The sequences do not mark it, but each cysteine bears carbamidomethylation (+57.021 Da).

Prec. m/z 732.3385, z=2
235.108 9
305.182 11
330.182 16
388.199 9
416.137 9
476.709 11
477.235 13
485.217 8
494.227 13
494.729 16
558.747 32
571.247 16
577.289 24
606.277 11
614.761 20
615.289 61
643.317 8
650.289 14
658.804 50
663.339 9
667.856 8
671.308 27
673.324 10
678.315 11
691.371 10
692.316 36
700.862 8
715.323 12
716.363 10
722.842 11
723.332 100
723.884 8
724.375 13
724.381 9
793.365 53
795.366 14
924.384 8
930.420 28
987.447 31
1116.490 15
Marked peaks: 305.182 is y3 +SAK | 577.289 is y6 +NTG | 692.316 is y7 +D | 793.365 is y8 +T | 930.420 is y9 +H | 987.447 is y10 +G | 494.227 is y10^2 | 1116.490 is y11 +E | 558.747 is y11^2 | 615.289 is y12^2 +I | 658.804 is y13^2 +S | 235.108 is b2 +FS | 477.235 is b4 +IE | 671.308 is b6 +GH | 485.217 is y10-H2O^2 | 606.277 is y12-H2O^2 | 330.182 is b3-H2O | 571.247 is b11-H2O^2 | 614.761 is b12-H2O^2 | 650.289 is b13-H2O^2 | 643.317 is a6 | 723.332 is prec-H2O^2 | 494.729 is y10^2+i
Peptide call: FSIEGHTDNTGSAK
ID confidence: 99%
Modified residues: none
Chemical formula: C61H94N18O24
Calculated mass: 1462.6688 Da
Mass error: -4.4 ppm
Cleavages seen: 9 of 13
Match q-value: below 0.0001
Precursor neutral mass: 1462.662 Da
Stretches of unproven order: N9-G11, S12-K14

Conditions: Sample origin: Flavobacterium sp. F52. The protein sample was treated with trypsin for digestion. MS/MS acquired on Orbitrap Fusion.